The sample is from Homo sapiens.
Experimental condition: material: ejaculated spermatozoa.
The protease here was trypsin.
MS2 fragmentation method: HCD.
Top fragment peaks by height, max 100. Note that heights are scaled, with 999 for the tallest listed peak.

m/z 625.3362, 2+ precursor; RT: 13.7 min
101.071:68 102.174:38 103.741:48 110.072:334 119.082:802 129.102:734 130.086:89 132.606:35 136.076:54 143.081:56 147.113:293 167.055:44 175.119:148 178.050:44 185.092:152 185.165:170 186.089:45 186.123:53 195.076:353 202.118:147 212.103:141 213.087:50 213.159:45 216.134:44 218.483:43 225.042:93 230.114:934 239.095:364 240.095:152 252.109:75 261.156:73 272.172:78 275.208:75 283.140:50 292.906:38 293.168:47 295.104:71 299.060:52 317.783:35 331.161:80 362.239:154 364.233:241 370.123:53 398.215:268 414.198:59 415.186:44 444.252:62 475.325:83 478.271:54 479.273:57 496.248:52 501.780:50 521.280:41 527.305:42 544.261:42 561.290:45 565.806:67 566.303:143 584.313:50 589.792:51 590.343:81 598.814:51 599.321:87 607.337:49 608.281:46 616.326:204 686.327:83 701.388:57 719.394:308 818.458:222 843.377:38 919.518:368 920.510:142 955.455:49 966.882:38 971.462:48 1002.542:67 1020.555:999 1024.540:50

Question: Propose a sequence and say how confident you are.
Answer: TQTTVEDLSKK - 0.99

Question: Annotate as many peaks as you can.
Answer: 1020.555: y9 | 230.114: b2 | 129.102: y1-H2O | 919.518: y8 | 719.394: y6 | 147.113: y1 | 818.458: y7 | 616.326: precursor-H2O^2 | 362.239: y3 | 202.118: a2 | 566.303: y10-NH3^2 | 212.103: b2-H2O | 130.086: y1-NH3 | 475.325: y4 | 590.343: y5 | 331.161: b3 | 275.208: y2 | 101.071: Q immonium | 565.806: y10-H2O^2 | 1002.542: y9-H2O | 414.198: b4-H2O | 701.388: y6-H2O | 213.087: b2-NH3 | 501.780: y9-H2O^2 | 216.134: internal SK | 415.186: b4-NH3

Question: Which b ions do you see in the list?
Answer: b2 and b3.

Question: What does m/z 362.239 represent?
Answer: What appears at m/z 362.239 is y3, namely the last 3 residues (SKK), charge 1+.